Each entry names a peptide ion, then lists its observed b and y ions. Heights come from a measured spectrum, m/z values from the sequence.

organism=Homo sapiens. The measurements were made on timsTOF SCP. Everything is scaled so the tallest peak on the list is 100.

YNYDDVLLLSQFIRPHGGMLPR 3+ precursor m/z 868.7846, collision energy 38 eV
	278.114	44 [b2]
	441.177	59 [b3]
	510.780	25 [y9^2]
	804.943	68 [y14^2]
	861.485	92 [y15^2]
	883.383	74 [b7]
	918.027	78 [y16^2]
	1221.142	100 [y21^2]

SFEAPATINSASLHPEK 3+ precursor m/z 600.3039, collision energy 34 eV
	235.108	68 [b2]
	364.150	57 [b3]
	373.208	64 [y3]
	435.187	52 [b4]
	491.751	37 [y9^2]
	510.267	91 [y4]
	623.351	38 [y5]
	634.336	37 [y12^2]
	682.862	100 [y13^2]
	704.325	12 [b7]
	710.383	54 [y6]
	718.381	14 [y14^2]
	781.420	5 [y7]
	868.452	30 [y8]
	982.495	34 [y9]
	1196.627	34 [y11]
	1267.664	23 [y12]

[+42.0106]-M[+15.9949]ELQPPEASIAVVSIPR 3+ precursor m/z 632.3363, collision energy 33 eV
	272.172	68 [y2]
	319.096	62 [b2]
	371.235	86 [y7^2]
	385.256	66 [y3]
	427.777	44 [y8^2]
	432.180	46 [b3]
	472.288	38 [y4]
	560.238	22 [b4]
	571.356	100 [y5]
	619.859	40 [y12^2]
	657.291	41 [b5]
	668.385	61 [y13^2]
	670.425	31 [y6]
	741.462	33 [y7]
	854.546	14 [y8]
	883.387	23 [b7]
	1012.615	56 [y10]

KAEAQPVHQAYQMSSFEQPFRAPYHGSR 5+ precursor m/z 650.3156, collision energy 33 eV
	319.172	27 [y3]
	456.231	54 [y4]
	472.246	57 [y8^2]
	495.262	70 [b9^2]
	528.278	20 [b5]
	530.780	72 [b10^2]
	545.781	53 [y9^2]
	594.307	65 [y10^2]
	612.312	63 [b11^2]
	658.336	100 [y11^2]
	676.341	33 [b12^2]
	724.399	31 [b7]
	839.908	86 [y14^2]
	948.944	51 [y16^2]
	989.516	37 [b9]
	1060.553	41 [b10]
	1094.505	62 [y18^2]

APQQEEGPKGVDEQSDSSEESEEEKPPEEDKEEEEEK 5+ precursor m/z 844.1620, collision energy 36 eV
	518.227	78 [y8^2]
	554.257	41 [b5]
	561.283	95 [b11^2]
	683.299	48 [b6]
	740.321	100 [b7]
	744.323	73 [y12^2]
	1001.934	61 [y16^2]
	1045.450	73 [y17^2]

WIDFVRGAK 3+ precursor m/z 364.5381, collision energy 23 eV
	339.208	99 [y6^2]
	396.722	96 [y7^2]
	431.272	66 [y4]
	453.264	100 [y8^2]
	530.341	81 [y5]
	677.409	47 [y6]
	792.436	60 [y7]

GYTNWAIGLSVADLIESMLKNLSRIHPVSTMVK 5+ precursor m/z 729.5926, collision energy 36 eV
	221.092	25 [b2]
	322.140	76 [b3]
	436.183	85 [b4]
	478.269	41 [y4]
	565.301	50 [y5]
	622.262	82 [b5]
	684.395	97 [y12^2]
	693.299	100 [b6]
	761.423	47 [y7]
	805.464	48 [y14^2]
	806.383	79 [b7]
	976.489	39 [b9]
	1063.521	67 [b10]
	1092.106	93 [y19^2]

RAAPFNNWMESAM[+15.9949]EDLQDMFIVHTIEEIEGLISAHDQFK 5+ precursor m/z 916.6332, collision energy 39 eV
	294.181	46 [y2]
	299.183	60 [b3]
	386.198	74 [b7^2]
	422.240	45 [y3]
	479.238	52 [b8^2]
	529.785	60 [y9^2]
	543.304	76 [b5]
	544.758	66 [b9^2]
	558.296	39 [y10^2]
	609.280	62 [b10^2]
	622.817	74 [y11^2]
	652.796	56 [b11^2]
	657.347	62 [b6]
	745.363	26 [y6]
	761.832	72 [b13^2]
	771.390	59 [b7]
	826.353	51 [b14^2]
	832.395	23 [y7]
	915.468	49 [y16^2]
	940.409	61 [b16^2]
	945.479	65 [y8]
	957.469	29 [b8]
	1061.952	100 [b18^2]

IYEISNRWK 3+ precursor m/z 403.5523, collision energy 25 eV
	333.192	34 [y2]
	345.688	33 [y5^2]
	402.230	68 [y6^2]
	406.197	36 [b3]
	466.751	51 [y7^2]
	489.293	19 [y3]
	548.283	60 [y8^2]
	603.336	100 [y4]
	690.368	72 [y5]
	803.452	89 [y6]
	932.495	59 [y7]

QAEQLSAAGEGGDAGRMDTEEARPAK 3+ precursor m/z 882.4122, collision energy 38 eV
	657.320	34 [b6]
	680.836	99 [y12^2]
	728.357	56 [b7]
	799.394	61 [b8]
	830.889	71 [y16^2]
	901.474	35 [y8]
	923.921	78 [y18^2]
	959.440	54 [y19^2]
	994.958	100 [y20^2]
	1038.474	88 [y21^2]
	1159.046	74 [y23^2]

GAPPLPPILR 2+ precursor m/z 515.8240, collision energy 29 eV
	323.171	20 [b4]
	498.340	99 [y4]
	595.393	100 [y5]
	708.477	70 [y6]
	805.529	93 [y7]
	902.582	65 [y8]

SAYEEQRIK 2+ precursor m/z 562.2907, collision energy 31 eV
	260.197	57 [y2]
	416.298	36 [y3]
	544.357	44 [y4]
	673.399	50 [y5]
	802.442	37 [y6]
	864.385	34 [b7]
	965.505	100 [y7]
	977.469	46 [b8]

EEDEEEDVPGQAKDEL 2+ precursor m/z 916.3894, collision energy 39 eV
	374.119	50 [b3]
	376.171	70 [y3]
	503.162	45 [b4]
	504.266	60 [y4]
	575.304	56 [y5]
	632.205	44 [b5]
	760.384	53 [y7]
	857.436	74 [y8]
	876.274	41 [b7]
	956.505	29 [y9]
	975.343	100 [b8]
	1328.512	18 [b12]

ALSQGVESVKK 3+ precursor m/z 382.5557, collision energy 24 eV
	275.208	100 [y2]
	461.308	27 [y4]
	481.269	76 [y9^2]
	590.351	86 [y5]
	689.419	44 [y6]
	746.441	32 [y7]
	874.499	44 [y8]